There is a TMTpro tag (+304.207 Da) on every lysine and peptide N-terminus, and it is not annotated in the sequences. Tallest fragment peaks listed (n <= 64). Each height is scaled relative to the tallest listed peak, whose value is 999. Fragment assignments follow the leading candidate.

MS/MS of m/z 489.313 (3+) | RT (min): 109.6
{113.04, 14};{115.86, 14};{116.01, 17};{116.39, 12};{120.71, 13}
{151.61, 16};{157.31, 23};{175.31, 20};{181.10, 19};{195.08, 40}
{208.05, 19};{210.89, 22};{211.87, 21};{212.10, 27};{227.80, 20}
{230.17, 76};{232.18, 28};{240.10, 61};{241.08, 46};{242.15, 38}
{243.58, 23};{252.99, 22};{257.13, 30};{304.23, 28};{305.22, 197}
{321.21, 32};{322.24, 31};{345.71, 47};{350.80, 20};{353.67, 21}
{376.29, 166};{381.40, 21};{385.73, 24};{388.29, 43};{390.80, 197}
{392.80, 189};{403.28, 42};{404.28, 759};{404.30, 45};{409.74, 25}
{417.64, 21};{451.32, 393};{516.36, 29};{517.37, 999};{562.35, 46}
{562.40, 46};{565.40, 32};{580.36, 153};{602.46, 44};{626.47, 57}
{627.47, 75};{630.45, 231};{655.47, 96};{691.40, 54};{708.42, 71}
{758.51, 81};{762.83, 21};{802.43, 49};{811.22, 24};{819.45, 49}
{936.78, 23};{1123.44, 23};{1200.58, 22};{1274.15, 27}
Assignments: 451.32 = y1 +K, 580.36 = y2 +E, 708.42 = y3 +Q, 404.28 = b1 +V, 517.37 = b2 +L, 630.45 = b3 +L, 758.51 = b4 +Q, 562.35 = y2-H2O, 691.40 = y3-NH3, 345.71 = y3-H2O²⁺, 819.45 = y4-NH3, 409.74 = y4-H2O²⁺, 376.29 = a1, 602.46 = a3, 242.15 = int LQ, 257.13 = int QQ, 305.22 = intact tag
Peptide: VLLQQEK
Est. probability: 0.99
Modifications: only the fixed ones
Calculated monoisotopic mass: 1464.9161 Da
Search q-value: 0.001
Protein match: Calcium-independent phospholipase A2-gamma (Pnpla8, Q8K1N1)
Residues whose order the peaks leave open: none

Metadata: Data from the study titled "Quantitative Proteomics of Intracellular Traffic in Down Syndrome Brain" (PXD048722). Species sampled: Mus musculus. Sample details: strain: Ts65Dn x B6C3F1 offspring; material: cerebral cortex synaptic fraction; extract: Triton-insoluble synaptic fraction. Protein cleavage by trypsin. The peptides were measured on Orbitrap Fusion.